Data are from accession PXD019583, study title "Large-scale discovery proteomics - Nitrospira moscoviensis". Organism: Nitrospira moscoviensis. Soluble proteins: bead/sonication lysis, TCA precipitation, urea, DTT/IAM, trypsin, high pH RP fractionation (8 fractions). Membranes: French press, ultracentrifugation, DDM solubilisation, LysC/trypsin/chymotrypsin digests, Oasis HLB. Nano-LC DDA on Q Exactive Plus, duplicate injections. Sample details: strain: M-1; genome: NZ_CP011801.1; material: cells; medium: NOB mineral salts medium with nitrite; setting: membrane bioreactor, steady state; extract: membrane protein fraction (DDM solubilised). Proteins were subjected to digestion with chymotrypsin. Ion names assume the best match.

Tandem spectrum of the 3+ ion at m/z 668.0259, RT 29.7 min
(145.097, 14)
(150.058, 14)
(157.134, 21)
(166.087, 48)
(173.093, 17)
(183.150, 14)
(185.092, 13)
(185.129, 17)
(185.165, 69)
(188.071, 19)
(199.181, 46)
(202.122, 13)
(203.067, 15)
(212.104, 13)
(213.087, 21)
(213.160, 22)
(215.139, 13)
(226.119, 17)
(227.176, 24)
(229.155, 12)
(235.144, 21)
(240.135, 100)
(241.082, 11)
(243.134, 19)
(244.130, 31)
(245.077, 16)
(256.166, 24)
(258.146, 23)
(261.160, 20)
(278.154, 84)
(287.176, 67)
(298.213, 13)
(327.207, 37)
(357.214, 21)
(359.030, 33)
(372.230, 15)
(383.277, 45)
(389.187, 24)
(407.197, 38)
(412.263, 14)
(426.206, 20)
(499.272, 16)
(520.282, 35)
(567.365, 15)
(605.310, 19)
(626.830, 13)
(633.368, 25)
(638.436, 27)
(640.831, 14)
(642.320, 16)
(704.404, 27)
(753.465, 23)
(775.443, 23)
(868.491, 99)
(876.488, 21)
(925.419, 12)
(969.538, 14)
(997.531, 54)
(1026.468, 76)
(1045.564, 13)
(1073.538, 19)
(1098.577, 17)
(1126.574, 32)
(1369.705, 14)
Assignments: 150.058 (y1) | 278.154 (y2) | 407.197 (y3) | 520.282 (y4) | 633.368 (y5) | 704.404 (y6) | 775.443 (y7) | 876.488 (y8) | 227.176 (b2) | 383.277 (b3) | 567.365 (b5) | 753.465 (b7) | 868.491 (b8) | 997.531 (b9) | 499.272 (b9++) | 1126.574 (b10) | 1369.705 (b13) | 389.187 (y3-H2O) | 605.310 (b11-H2O++) | 640.831 (b12-H2O++) | 199.181 (a2) | 969.538 (a9) | 1098.577 (a10) | 226.119 (internal TAA-H2O) | 244.130 (internal TAA) | 256.166 (internal AAL) | 298.213 (internal ALI) | 357.214 (internal TAAL)
Sequence: IIRPSVSDEETAALIEKM
Posterior probability: 99%
Chemical formula: C86H148N22O30S | Calculated monoisotopic mass: 2001.0452 Da | Bonds covered: 14 of 17 | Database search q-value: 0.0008 | Protein match: Small ribosomal subunit protein bS6 (rpsF, A0A0K2G8Z5) | Residues: 9-26 | Neutral mass: 2001.056 Da